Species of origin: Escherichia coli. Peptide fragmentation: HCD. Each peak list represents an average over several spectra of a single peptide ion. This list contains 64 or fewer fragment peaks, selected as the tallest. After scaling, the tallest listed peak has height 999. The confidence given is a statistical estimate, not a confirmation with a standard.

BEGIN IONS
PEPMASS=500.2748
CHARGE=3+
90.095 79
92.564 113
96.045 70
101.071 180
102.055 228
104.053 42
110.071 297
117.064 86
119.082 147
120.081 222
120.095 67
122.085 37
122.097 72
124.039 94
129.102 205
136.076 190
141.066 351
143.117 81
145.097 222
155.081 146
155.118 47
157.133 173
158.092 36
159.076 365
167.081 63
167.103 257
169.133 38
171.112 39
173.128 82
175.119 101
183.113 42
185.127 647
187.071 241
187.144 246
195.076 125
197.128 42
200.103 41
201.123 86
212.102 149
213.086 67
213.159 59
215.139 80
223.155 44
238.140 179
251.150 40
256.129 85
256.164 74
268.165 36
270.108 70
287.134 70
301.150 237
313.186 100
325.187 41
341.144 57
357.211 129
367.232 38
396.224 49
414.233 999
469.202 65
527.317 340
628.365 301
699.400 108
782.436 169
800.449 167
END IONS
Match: GETQALVTATLGTAR(+10) (confidence 99%)
Matched intensity: 48% | Cleavages seen: 9 of 14 | Protein: Polyribonucleotide nucleotidyltransferase (pnp, P05055) | Taxon: Escherichia coli
Explained peaks:
m/z 414.233: y(4)
m/z 185.127: y(1)
m/z 159.076: a(2)
m/z 527.317: y(5)
m/z 628.365: y(6)
m/z 187.071: b(2)
m/z 301.150: internal TQA
m/z 102.055: imm. E
m/z 101.071: imm. Q
m/z 782.436: y(8)-H2O
m/z 800.449: y(8)
m/z 357.211: y(3)
m/z 699.400: y(7)
m/z 313.186: internal QAL
m/z 256.164: y(2)
m/z 270.108: b(3)-H2O
m/z 469.202: b(5)-H2O
m/z 396.224: y(4)-H2O